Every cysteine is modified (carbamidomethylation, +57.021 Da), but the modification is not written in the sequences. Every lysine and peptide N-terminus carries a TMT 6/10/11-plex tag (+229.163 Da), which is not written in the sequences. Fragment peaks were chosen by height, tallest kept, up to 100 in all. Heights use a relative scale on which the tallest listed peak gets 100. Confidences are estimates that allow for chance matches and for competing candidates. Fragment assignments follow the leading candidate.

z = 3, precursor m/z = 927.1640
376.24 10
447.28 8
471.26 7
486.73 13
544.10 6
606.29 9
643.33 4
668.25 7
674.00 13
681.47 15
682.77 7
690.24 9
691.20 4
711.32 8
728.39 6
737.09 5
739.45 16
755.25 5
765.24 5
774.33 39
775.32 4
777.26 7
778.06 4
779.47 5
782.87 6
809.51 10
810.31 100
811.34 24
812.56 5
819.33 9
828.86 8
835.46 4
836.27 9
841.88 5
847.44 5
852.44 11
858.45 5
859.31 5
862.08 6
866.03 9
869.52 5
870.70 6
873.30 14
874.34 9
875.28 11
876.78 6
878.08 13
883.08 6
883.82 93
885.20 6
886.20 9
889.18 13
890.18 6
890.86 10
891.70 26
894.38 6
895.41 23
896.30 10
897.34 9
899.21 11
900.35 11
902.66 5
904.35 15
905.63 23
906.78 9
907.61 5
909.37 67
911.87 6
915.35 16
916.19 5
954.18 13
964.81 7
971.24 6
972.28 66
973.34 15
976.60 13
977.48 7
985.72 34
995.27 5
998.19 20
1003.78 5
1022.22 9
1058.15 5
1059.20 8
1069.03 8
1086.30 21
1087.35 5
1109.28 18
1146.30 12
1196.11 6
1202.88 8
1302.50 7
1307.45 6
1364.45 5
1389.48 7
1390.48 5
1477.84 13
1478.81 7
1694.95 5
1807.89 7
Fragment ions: 376.24 (y1) | 606.29 (y3) | 774.33 (y5) | 875.28 (y6) | 972.28 (y7) | 486.73 (y7²⁺) | 1086.30 (y8) | 1302.50 (y10) | 836.27 (y14²⁺) | 985.72 (y17²⁺) | 471.26 (b2) | 681.47 (b4) | 810.31 (b5) | 1022.22 (b7) | 1109.28 (b8) | 1307.45 (b10) | 1364.45 (b11) | 682.77 (b11²⁺) | 1477.84 (b12) | 739.45 (b12²⁺) | 782.87 (b13²⁺) | 847.44 (b14²⁺) | 1807.89 (b15) | 904.35 (b15²⁺) | 674.00 (b11-H2O²⁺) | 895.41 (b15-H2O²⁺) | 775.32 (y5+i) | 811.34 (b5+i) | 973.34 (y7+i) | 1087.35 (y8+i) | 1478.81 (b12+i)
Candidate: IQPLEPDSPTGLSENPTPATEK
Confidence: secure, 99%
Also possible: -
PTMs: only the fixed ones | Formula: C116[13C]8H201N27[15N]2O42 | Calculated mass: 2778.4693 Da | Error: +0.3 ppm | From protein: Zinc finger and BTB domain-containing protein 21 (ZBTB21, Q9ULJ3) | Neutral mass: 2778.470 Da | Residues whose order the peaks leave open: I1-Q2, P3-L4, P6-D7, P9-T10, P18-A19, T20-E21

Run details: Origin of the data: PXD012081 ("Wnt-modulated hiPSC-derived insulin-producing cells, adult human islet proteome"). The material is from Homo sapiens. Sample details: run type: fraction series; material: hiPSC-derived pancreatic endocrine cells and adult pancreatic islets (mixed in TMT pool); extract: basic pH reversed-phase peptide fraction. The protease here was trypsin. Fragmentation by CID; spectra measured on Orbitrap Fusion. MS2 resolution: low (0.5 m/z tolerance).